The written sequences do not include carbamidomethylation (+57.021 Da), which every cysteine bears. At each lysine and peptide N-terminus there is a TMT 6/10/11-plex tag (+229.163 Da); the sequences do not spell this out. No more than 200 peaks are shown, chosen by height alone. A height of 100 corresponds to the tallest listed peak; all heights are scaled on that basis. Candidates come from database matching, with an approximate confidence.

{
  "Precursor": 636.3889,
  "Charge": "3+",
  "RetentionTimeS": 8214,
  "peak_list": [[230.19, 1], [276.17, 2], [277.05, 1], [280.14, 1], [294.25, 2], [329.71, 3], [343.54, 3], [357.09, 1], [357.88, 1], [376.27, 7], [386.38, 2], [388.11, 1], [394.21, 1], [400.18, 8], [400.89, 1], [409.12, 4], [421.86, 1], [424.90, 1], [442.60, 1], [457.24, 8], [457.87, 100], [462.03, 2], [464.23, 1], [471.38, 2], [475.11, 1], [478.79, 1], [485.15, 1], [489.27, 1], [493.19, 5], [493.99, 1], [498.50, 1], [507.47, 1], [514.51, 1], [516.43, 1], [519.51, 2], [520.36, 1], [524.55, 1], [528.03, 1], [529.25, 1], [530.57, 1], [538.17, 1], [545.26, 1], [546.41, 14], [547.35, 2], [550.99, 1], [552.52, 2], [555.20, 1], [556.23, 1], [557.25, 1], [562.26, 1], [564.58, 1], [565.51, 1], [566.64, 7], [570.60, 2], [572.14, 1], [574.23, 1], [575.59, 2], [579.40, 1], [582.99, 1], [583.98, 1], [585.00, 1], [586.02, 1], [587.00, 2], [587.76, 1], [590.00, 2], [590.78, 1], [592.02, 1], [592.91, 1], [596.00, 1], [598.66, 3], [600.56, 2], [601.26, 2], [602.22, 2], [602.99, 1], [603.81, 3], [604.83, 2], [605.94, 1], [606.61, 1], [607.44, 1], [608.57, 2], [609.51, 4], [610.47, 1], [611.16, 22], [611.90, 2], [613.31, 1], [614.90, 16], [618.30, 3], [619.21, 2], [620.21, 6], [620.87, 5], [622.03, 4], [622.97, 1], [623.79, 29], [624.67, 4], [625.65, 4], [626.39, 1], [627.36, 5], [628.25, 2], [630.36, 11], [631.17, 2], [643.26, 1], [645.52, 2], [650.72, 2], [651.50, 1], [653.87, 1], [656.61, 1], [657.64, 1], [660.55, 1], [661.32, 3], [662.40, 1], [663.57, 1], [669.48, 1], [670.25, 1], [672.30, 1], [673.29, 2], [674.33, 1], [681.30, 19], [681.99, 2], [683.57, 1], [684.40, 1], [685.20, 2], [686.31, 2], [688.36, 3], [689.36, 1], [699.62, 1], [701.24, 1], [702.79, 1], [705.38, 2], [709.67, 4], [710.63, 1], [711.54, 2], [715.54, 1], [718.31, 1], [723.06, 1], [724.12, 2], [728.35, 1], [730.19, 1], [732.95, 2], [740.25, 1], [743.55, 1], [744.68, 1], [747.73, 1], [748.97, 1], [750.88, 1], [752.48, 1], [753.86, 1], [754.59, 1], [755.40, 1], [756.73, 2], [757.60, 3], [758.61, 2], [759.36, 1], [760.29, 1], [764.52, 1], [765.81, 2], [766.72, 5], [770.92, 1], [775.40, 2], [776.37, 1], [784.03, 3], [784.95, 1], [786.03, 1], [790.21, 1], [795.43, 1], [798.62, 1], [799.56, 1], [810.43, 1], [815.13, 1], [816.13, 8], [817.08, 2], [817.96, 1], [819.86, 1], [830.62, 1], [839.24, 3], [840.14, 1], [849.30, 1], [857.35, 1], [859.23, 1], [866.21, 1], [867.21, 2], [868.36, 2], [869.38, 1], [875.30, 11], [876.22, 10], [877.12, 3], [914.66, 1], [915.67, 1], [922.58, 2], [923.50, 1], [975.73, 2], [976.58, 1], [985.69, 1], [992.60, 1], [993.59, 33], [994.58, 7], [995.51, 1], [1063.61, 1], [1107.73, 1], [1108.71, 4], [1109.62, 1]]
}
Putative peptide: KVIN[Deamidated]AFNDGLK (80%); KVINAFDDGLK (20%)
The fragments do not clearly separate these candidates.
Precursor neutral mass: 1906.145 Da
Labelled peaks (top candidate):
ion	m/z
y1	376.27
y3	546.41
y5	775.40
y7	993.59
y8	1108.71
y9(2+)	611.16
b4(2+)	457.87
b7(2+)	623.79
b8(2+)	681.30
y2-H2O	471.38
b7-H2O(2+)	614.90
parent-H2O(3+)	630.36
y3 M+1	547.35
y5 M+1	776.37
y7 M+1	994.58
y8 M+1	1109.62

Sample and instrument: The biological material was derived from Rattus norvegicus. The sample: strain: Han Wistar (RjHan:WI); time: 12 weeks on diet; diet: CDAA and CSAA animals mixed in one TMT plex. Proteolysis: trypsin. How were the spectra acquired? On Orbitrap Fusion Lumos, using CID. Fragments were measured at unit resolution, so match them within 0.5 m/z.